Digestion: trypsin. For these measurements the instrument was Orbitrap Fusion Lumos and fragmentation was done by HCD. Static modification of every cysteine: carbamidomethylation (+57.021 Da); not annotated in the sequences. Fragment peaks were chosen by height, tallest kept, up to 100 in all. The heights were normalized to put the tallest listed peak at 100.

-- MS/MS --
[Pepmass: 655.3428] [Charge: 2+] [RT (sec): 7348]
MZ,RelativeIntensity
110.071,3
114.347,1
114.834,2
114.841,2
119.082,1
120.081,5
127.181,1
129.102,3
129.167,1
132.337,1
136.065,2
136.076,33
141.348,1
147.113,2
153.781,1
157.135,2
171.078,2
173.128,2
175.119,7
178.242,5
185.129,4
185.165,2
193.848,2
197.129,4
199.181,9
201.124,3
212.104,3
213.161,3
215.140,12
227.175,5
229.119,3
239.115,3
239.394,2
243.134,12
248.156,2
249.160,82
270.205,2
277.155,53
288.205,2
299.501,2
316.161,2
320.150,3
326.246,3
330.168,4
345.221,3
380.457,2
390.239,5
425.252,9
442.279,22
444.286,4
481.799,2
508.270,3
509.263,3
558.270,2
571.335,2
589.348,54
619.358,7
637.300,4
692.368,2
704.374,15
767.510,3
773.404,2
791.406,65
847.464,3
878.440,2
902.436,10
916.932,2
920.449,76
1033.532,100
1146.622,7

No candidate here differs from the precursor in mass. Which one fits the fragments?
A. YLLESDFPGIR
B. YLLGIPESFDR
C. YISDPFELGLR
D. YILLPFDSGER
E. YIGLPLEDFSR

A, namely YLLESDFPGIR. Matches among the b and y ions: 12 for A, 6 for B, 6 for C, 6 for D and 4 for E.

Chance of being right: 0.99
Marked peaks: 175.119 -> y1 | 288.205 -> y2 | 345.221 -> y3 | 442.279 -> y4 | 589.348 -> y5 | 704.374 -> y6 | 791.406 -> y7 | 920.449 -> y8 | 1033.532 -> y9 | 1146.622 -> y10 | 277.155 -> b2 | 390.239 -> b3 | 425.252 -> y4-NH3 | 773.404 -> y7-H2O | 902.436 -> y8-H2O | 508.270 -> y9-H2O 2+ | 249.160 -> a2 | 199.181 -> int(LL-CO) | 215.140 -> int(LE-CO) | 227.175 -> int(LL) | 243.134 -> int(LE) | 330.168 -> int(LES) | 120.081 -> Imm-F | 136.076 -> Imm-Y